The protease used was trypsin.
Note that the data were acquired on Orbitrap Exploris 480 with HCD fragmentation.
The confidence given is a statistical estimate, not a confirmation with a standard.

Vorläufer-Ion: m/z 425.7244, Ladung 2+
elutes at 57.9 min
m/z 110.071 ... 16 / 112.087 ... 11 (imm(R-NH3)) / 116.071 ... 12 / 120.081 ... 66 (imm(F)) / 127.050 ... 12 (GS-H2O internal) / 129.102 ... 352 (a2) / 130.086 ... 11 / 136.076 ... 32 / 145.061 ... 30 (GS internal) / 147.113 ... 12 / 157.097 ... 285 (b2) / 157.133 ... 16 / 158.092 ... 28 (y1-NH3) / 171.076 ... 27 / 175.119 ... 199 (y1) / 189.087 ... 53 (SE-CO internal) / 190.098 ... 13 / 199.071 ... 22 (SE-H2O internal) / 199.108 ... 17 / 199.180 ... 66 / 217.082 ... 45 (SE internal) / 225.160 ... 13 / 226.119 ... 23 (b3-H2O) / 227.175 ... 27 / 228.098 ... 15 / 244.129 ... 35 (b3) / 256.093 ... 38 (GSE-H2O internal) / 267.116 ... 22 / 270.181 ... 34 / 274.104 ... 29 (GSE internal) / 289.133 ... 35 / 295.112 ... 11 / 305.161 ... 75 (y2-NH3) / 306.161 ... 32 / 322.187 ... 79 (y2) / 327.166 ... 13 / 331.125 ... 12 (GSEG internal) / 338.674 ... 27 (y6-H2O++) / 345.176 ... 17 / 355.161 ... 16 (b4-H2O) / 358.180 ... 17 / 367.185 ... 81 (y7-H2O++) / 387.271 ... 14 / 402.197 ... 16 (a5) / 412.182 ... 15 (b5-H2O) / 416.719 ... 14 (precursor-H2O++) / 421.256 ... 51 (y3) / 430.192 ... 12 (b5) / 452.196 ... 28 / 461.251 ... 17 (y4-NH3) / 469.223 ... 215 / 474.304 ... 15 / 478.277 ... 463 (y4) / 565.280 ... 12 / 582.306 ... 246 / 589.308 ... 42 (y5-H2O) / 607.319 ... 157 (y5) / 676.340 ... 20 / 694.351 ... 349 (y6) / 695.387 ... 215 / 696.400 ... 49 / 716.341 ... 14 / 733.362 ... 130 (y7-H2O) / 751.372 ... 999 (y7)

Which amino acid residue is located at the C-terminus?
R, arginine.

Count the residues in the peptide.
Length: 8 residues.

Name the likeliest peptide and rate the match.
VGSEGVFR - firm

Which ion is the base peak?
The signal at m/z 751.372 is annotated y7: the last 7 residues (GSEGVFR), charge 1+.